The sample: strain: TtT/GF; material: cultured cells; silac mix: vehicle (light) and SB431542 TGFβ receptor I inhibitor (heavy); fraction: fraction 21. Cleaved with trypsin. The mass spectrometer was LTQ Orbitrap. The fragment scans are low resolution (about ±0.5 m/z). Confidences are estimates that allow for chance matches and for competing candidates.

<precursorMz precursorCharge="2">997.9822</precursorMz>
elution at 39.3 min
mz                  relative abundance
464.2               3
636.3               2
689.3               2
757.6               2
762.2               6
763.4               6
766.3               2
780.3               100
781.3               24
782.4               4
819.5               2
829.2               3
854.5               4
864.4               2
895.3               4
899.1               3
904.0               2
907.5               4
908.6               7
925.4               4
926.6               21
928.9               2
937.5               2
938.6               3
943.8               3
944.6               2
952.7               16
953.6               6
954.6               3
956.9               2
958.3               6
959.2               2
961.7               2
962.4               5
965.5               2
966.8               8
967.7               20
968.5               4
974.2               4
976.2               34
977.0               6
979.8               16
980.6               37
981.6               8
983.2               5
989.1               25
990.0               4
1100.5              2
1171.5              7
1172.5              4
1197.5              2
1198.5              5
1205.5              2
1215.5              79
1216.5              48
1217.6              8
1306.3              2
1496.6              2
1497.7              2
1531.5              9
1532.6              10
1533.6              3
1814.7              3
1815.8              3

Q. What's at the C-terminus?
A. Arginine, symbol R.

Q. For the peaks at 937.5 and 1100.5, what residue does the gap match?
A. The step is 163.0; tyrosine (Y) has residue mass 163.1 and matches it.

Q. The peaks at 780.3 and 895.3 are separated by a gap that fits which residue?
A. Gap 115.0: aspartate (D), residue mass 115.0.

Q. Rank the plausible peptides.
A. TSLR[Label:13C(6)]PQTFYDGSHC[Carbamidomethyl]SAR[Label:13C(6)]
ID confidence: 99%

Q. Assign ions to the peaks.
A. 464.2 [b4], 636.3 [y5], 689.3 [b6], 766.3 [y13++], 780.3 [y7], 781.3 [y7 iso1], 895.3 [y8], 904.0 [y15++], 937.5 [b8], 989.1 [p-H2O++], 1100.5 [b9], 1197.5 [b10-H2O], 1198.5 [b10-NH3], 1205.5 [y10], 1215.5 [b10], 1216.5 [b10 iso1], 1496.6 [b13], 1497.7 [b13 iso1], 1531.5 [y13], 1532.6 [y13 iso1], 1814.7 [b16], 1815.8 [b16 iso1]

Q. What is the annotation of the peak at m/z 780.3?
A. The peak at m/z 780.3 is the ion y7, which here means the last 7 residues (GSHCSAR), charge 1+.

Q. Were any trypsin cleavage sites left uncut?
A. Count: 0.

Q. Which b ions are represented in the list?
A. b4, b6, b8, b9, b10, b13 and b16.